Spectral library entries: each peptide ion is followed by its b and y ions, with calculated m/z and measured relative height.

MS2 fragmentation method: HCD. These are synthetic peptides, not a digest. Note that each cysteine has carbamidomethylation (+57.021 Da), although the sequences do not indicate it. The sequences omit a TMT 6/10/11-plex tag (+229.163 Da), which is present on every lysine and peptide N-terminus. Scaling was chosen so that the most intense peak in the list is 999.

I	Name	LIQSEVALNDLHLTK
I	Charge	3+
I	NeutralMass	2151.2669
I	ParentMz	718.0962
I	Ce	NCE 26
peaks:
peak 343.254 200 [b1+]
peak 364.237 689 [y4++]
peak 376.276 460 [y1+]
peak 420.779 460 [y5++]
peak 456.338 50 [b2+]
peak 477.323 719 [y2+]
peak 535.314 70 [y7++]
peak 590.407 629 [y3+]
peak 591.856 170 [y8++]
peak 676.909 90 [y10++]
peak 727.466 470 [y4+]
peak 781.941 999 [b12++]
peak 784.946 70 [y12++]
peak 800.472 160 [b5+]
peak 838.483 759 [b13++]
peak 840.550 70 [y5+]
peak 889.006 180 [b14++]
peak 899.540 180 [b6+]
peak 905.517 120 [y14++]
peak 955.577 60 [y6+]
peak 970.577 200 [b7+]
peak 1069.620 120 [y7+]
peak 1083.661 80 [b8+]
peak 1312.731 320 [b10+]
peak 1425.815 290 [b11+]

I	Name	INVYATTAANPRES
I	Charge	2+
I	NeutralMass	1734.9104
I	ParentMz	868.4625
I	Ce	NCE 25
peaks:
peak 457.297 849 [b2+]
peak 488.246 460 [y4+]
peak 556.366 999 [b3+]
peak 602.289 120 [y5+]
peak 719.429 430 [b4+]
peak 744.363 140 [y7+]
peak 751.420 300 [b12++]
peak 790.466 240 [b5+]
peak 815.941 779 [b13++]
peak 845.411 190 [y8+]
peak 891.514 140 [b6+]
peak 946.459 270 [y9+]
peak 1017.496 270 [y10+]
peak 1063.599 110 [b8+]
peak 1134.636 200 [b9+]
peak 1180.559 460 [y11+]
peak 1248.679 170 [b10+]
peak 1279.628 300 [y12+]

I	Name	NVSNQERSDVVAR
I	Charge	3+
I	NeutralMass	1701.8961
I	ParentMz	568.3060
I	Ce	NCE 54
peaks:
peak 175.119 999 [y1+]
peak 246.156 130 [y2+]
peak 344.213 959 [b1+]
peak 345.224 140 [y3+]
peak 443.282 290 [b2+]
peak 444.293 320 [y4+]
peak 529.283 10 [b7++]
peak 530.314 170 [b3+]
peak 559.320 60 [y5+]
peak 587.302 20 [y10++]
peak 630.312 50 [b9++]
peak 630.818 50 [y11++]
peak 644.357 80 [b4+]
peak 646.352 80 [y6+]
peak 772.415 30 [b5+]
peak 901.458 30 [b6+]

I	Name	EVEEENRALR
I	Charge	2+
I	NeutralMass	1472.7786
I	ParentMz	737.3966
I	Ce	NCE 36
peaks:
peak 175.119 999 [y1+]
peak 288.203 107 [y2+]
peak 359.213 606 [b1+]
peak 444.238 89 [y7++]
peak 458.281 303 [b2+]
peak 515.341 89 [y4+]
peak 558.294 820 [y9++]
peak 587.324 571 [b3+]
peak 593.799 107 [b8++]
peak 629.384 303 [y5+]
peak 650.341 392 [b9++]
peak 758.427 143 [y6+]
peak 845.409 642 [b5+]
peak 887.469 232 [y7+]
peak 959.452 268 [b6+]
peak 1016.512 125 [y8+]
peak 1115.580 392 [y9+]
peak 1299.674 571 [b9+]